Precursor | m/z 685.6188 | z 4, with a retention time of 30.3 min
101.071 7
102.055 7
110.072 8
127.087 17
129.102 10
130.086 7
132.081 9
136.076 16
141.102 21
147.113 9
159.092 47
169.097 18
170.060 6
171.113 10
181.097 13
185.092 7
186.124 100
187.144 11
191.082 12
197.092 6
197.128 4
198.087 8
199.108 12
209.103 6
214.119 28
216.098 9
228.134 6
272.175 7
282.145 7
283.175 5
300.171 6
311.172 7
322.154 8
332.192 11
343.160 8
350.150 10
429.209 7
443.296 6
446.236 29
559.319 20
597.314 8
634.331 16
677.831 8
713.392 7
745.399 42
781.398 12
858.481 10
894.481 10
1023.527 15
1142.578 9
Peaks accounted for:
- y1 +K, 147.113
- y3 +GQ, 332.192
- y4 +N, 446.236
- y5 +I, 559.319
- y6 +W, 745.399
- y7 +L, 858.481
- b2 +NV, 214.119
- b3 +E, 343.160
- y1-H2O, 129.102
- y1-NH3, 130.086
- y4-NH3, 429.209
- b2-NH3, 197.092
- a2, 186.124
- int(TP-CO), 171.113
- int(TP-H2O), 181.097
- int(NT-H2O), 198.087
- int(TP), 199.108
- int(HA), 209.103
- int(NT), 216.098
- int(LN), 228.134
- int(LW-CO), 272.175
- int(LW), 300.171
- immonium Q, 101.071
- immonium E, 102.055
- immonium H, 110.072
- immonium W, 159.092
Ranking: {"NVETTLFQHAITPTLNTLWINGQK": 0.90}
Elemental formula: C124H195N33O37
Intensity explained: 63%
Bond coverage: 8 of 23
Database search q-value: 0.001
Order taken from the database: N1-V2, T4-T17, G22-Q23

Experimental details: The digesting enzyme was trypsin. Instrument of acquisition: Q Exactive.